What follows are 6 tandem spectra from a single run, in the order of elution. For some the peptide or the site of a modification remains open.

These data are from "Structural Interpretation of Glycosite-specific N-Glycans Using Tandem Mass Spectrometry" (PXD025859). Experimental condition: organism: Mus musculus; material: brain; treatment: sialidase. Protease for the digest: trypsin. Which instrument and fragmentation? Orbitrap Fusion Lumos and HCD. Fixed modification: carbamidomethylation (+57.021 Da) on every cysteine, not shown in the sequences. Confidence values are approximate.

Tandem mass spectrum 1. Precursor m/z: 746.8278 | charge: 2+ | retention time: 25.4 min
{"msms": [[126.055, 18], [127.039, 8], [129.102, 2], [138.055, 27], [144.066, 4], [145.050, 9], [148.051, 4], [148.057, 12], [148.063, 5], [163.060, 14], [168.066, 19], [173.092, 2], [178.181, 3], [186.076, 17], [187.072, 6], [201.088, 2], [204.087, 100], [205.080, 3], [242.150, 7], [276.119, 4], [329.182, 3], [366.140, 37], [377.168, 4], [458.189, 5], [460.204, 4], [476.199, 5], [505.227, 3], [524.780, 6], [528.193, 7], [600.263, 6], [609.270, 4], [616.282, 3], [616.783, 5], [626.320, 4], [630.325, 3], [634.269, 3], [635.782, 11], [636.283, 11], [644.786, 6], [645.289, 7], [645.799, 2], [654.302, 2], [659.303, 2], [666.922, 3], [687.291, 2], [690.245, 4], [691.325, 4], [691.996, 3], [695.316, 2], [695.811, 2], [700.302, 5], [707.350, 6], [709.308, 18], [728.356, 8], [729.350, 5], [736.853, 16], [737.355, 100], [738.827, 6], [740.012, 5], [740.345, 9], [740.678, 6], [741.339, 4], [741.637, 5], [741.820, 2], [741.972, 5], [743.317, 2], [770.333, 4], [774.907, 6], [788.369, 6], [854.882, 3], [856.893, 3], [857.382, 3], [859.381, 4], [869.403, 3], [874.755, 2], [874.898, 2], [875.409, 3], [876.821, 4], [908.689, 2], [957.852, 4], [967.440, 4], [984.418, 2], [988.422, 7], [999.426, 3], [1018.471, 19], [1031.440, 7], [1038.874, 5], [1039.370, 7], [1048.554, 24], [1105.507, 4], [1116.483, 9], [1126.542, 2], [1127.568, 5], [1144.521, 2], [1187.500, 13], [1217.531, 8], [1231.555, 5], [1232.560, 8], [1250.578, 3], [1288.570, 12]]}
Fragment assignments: y2-H2O 187.072, y2 205.080, y3 276.119, y4 377.168, y6 505.227, b13-H2O 2+ 600.263, b13 2+ 609.270, y7 634.269, b14-H2O 2+ 635.782, b14-H2O 2+ isotope 636.283, b14 2+ 644.786, b14 2+ isotope 645.289, b7 659.303, y8-H2O 687.291, b15-H2O 2+ 700.302, b15 2+ 709.308, b8-H2O 770.333, b9 859.381, b10 988.422, b12 1116.483, b13 1217.531, b14 1288.570
Proposed peptide: KESGEGAEAEGATAEG
P(correct): 0.90
PTMs: none
Termini: one end was not made by the enzyme

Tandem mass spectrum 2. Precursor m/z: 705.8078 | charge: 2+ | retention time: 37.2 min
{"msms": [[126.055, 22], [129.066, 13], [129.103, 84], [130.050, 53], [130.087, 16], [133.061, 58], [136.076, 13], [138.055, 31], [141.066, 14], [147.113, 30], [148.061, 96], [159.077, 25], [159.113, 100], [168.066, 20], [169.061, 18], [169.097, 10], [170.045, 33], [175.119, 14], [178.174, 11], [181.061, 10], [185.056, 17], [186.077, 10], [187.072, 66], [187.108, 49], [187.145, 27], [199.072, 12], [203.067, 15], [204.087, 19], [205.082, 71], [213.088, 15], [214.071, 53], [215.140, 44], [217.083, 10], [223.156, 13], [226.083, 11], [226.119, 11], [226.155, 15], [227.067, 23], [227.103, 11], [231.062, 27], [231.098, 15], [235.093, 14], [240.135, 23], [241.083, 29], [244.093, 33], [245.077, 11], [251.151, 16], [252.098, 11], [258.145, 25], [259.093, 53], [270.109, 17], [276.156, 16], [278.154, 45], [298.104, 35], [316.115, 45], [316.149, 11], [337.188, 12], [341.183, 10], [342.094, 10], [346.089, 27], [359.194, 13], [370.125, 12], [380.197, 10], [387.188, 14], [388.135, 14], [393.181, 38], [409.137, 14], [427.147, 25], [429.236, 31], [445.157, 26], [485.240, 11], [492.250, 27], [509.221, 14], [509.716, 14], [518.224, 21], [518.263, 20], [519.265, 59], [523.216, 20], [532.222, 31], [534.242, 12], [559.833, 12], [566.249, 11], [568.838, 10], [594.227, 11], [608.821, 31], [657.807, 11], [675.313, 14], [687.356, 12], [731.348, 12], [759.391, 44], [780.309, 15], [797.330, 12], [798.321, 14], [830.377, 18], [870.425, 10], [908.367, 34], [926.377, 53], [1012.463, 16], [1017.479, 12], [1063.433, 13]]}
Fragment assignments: a2 159.077, b2-H2O 169.061, b2 187.072, y2-H2O 217.083, y2 235.093, y4 485.240, b9-H2O 2+ 523.216, b9 2+ 532.222, b6-H2O 594.227, b7-H2O 780.309, b7 798.321, b8-H2O 908.367, b8 926.377, b9 1063.433
Proposed peptide: EGSSHNWQHITD
P(correct): 0.60
Other candidates: none of these - 0.40

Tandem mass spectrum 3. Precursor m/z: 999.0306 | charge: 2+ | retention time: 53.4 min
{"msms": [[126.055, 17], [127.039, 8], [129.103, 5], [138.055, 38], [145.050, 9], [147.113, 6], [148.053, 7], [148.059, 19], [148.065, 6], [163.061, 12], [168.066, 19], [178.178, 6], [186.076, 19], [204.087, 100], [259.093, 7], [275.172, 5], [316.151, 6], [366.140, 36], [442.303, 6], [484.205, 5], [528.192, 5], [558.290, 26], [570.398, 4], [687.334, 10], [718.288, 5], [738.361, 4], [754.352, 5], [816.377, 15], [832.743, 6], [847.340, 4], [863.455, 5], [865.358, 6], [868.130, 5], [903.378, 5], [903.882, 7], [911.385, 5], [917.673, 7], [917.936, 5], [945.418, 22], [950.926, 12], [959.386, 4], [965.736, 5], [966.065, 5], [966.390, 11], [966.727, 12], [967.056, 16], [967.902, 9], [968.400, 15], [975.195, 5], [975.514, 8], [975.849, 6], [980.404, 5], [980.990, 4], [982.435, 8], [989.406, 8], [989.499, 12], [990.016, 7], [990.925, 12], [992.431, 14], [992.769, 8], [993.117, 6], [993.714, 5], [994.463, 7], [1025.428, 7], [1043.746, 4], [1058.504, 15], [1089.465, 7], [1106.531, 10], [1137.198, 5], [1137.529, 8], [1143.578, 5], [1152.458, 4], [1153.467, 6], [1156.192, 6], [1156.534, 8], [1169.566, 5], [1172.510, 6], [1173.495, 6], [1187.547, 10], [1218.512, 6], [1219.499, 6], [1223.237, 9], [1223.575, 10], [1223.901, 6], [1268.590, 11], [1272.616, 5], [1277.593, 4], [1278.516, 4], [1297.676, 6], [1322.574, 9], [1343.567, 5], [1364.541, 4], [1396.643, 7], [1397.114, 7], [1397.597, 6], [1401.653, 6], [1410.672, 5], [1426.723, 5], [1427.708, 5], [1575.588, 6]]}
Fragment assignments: y1-H2O 129.103, y1 147.113, y4 442.303, y5 570.398, b8 863.455, parent-H2O 2+ 990.016, y12 1297.676, y13 1426.723
Proposed peptide: SALLSVQ[+0.9840]YSSTSSDKPVVK
P(correct): 0.60
Other candidates: none of these - 0.40

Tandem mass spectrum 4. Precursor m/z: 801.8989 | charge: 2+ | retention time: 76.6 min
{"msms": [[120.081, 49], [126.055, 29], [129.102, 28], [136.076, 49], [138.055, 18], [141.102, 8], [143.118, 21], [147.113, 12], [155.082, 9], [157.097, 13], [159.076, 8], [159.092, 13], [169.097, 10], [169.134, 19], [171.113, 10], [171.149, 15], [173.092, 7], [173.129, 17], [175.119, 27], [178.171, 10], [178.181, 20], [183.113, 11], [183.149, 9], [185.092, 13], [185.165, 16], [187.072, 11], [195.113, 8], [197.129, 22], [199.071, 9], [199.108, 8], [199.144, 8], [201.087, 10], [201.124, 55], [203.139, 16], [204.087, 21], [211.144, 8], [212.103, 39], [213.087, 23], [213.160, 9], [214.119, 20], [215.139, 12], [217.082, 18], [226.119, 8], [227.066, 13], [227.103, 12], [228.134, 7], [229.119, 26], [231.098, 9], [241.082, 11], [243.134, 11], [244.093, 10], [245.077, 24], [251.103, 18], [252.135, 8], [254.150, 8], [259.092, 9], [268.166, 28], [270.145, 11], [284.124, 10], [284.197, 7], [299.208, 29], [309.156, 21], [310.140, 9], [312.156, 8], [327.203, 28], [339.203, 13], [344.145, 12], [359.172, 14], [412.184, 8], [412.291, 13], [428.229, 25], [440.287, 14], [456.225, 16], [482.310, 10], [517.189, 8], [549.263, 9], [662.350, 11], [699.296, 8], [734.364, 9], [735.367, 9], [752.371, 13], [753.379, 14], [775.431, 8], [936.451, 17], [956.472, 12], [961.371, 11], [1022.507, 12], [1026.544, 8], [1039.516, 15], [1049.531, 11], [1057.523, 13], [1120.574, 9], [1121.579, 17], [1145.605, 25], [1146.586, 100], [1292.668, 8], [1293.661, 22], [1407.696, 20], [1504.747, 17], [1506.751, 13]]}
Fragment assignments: a2 129.102, b2 157.097, y2 203.139, b3 214.119, a4 299.208, b4 327.203, a5 412.291, b5 440.287, b10 956.472, b11-H2O 1039.516, b11 1057.523
Proposed peptide: GVGIISEGNETVEDIA
P(correct): 0.80
Other candidates: none of these - 0.20

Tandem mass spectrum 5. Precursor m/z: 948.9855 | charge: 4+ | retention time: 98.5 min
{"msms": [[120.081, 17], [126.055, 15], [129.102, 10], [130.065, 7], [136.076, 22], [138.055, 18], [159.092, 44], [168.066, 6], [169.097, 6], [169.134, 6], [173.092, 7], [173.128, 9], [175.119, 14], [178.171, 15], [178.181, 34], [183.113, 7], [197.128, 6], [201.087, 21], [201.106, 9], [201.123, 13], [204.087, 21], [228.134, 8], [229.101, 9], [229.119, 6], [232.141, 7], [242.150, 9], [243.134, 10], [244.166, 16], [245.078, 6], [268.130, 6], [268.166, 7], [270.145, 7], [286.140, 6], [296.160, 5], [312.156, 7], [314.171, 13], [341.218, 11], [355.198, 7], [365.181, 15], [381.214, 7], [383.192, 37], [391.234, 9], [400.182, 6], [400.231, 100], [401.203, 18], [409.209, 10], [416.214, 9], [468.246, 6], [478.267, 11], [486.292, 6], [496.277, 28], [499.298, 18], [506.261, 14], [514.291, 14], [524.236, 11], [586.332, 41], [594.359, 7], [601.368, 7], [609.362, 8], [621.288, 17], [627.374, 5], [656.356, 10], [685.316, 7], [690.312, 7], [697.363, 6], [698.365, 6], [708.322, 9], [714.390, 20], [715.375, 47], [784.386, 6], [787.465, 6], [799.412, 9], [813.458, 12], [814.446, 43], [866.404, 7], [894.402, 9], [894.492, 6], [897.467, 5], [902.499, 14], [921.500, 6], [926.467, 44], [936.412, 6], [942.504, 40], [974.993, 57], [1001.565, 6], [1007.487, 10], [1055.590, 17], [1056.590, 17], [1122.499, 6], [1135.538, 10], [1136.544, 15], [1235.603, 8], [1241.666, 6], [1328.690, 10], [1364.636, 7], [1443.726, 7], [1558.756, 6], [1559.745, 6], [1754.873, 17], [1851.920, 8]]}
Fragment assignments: imm. W 159.092, internal PA 169.097, internal PV-CO 169.134, a2 173.092, internal LS-CO 173.128, y1 175.119, internal LS-H2O 183.113, internal PV 197.128, b2 201.087, internal PM-CO 201.106, internal LS 201.123, internal IN 228.134, internal PM 229.101, internal DI 229.119, y2 232.141, internal LQ 242.150, internal VPA 268.166, internal IGD 286.140, b3-H2O 296.160, internal PVD 312.156, b3 314.171, internal LQV 341.218, internal SVPA 355.198, b4-H2O 383.192, internal PPPV 391.234, internal GDIN 400.182, y4 400.231, b4 401.203, internal PPVD 409.209, a5 486.292, b5-H2O 496.277, y5 499.298, internal PPPVD 506.261, b5 514.291, internal PPVDD 524.236, y6 586.332, b6-H2O 609.362, internal PPPVDD 621.288, b6 627.374, y7-H2O 697.363, y7 715.375, y8 814.446, b9-H2O 894.492, y17 2+ 926.467, y9 942.504, y18 2+ 974.993, y10 1055.590, y10 isotope 1056.590, y11 1241.666, y12 1328.690, y13 1443.726, y14 1558.756, y16 1754.873, y17 1851.920
Proposed peptide: EALSIIGDINTTTVSTPMPPPVDDSWLQVQ[+0.9840]SVPAGR
P(correct): 0.75
Other candidates: EALSIIGDINTTTVSTPMPPPVDDSWLQ[+0.9840]VQSVPAGR - 0.25

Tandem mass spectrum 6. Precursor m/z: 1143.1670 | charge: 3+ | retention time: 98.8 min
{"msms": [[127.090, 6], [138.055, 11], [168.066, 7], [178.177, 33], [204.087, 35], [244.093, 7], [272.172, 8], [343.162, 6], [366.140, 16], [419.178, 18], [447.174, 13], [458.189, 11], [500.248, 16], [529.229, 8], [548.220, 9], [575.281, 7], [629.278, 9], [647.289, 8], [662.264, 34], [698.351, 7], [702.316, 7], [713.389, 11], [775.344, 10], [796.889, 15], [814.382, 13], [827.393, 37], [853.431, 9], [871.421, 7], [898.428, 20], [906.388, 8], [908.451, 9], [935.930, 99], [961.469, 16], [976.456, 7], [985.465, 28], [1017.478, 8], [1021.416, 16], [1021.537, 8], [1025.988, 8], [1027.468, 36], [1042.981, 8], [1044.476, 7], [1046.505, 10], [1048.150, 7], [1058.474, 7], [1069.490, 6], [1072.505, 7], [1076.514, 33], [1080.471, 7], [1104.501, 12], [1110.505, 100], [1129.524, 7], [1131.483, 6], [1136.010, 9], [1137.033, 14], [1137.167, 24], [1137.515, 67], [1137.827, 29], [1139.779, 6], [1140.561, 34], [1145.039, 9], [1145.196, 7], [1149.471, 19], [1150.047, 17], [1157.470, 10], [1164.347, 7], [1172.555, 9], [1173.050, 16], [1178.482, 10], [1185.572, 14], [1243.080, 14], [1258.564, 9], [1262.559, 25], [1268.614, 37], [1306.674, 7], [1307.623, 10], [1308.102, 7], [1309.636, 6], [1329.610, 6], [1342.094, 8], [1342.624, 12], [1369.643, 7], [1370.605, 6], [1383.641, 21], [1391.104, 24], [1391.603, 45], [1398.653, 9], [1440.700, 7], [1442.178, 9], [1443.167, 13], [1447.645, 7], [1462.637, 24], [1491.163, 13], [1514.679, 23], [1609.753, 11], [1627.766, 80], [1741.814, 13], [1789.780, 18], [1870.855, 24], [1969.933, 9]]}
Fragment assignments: y2 272.172, a4 419.178, b4 447.174, y5 575.281, b6-H2O 629.278, b6 647.289, y12 2+ 713.389, y13 2+ 796.889, y14 2+ 853.431, y16 2+ 961.469, y17-NH3 2+ 1017.478, y17 2+ 1025.988, y18 2+ 1076.514, y27 3+ 1080.471, parent-H3PO4 3+ 1110.505, parent-H2O 3+ 1137.167, y19 2+ 1150.047, b11-H3PO4 1178.482, y20 2+ 1185.572, y21 2+ 1243.080, y23 2+ 1391.104, y23 2+ isotope 1391.603, y24-H3PO4 2+ 1398.653, y25-H3PO4 2+ 1442.178, y24 2+ 1447.645, y25 2+ 1491.163
Proposed peptide: STEESLS[+79.9663]EDAFTESELS[+79.9663]PIREELLSSEPR
P(correct): 0.98
PTMs: phosphorylation on S7 and phosphorylation on S17